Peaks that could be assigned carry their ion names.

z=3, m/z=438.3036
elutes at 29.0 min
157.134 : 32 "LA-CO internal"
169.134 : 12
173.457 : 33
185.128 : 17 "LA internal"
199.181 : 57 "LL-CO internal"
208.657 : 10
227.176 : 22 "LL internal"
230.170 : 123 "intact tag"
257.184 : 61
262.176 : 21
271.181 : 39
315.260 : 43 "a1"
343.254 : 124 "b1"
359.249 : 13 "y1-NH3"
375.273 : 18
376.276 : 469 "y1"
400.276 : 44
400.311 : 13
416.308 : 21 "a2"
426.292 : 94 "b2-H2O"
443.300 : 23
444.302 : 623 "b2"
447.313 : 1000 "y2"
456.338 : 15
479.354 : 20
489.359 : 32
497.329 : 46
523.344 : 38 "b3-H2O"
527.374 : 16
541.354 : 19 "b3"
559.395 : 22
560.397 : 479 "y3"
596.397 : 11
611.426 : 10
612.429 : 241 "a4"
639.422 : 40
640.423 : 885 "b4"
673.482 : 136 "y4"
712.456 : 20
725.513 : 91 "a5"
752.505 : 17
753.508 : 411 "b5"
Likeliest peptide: (+229.16)-LTPVLLAK(+229.16) 0.99
PTMs: a TMT 6/10/11-plex tag on the N-terminus and a TMT 6/10/11-plex tag on K8; Monoisotopic mass: 1311.8896 Da; Error: -0.4 ppm; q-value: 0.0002; Protein: Dynactin subunit 2 (DCTN2, Q13561); Protein positions: 133-140; Species: Homo sapiens; Precursor neutral mass: 1311.889 Da; Order not shown by the fragments: none

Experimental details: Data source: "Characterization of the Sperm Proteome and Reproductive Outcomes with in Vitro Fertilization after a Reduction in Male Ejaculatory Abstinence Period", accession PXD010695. The sample was prepared from Homo sapiens. Conditions of this sample: material: sperm from semen; clinical group: normal. The peptides result from digestion with trypsin. The instrument was Orbitrap Fusion, and the fragmentation method was HCD.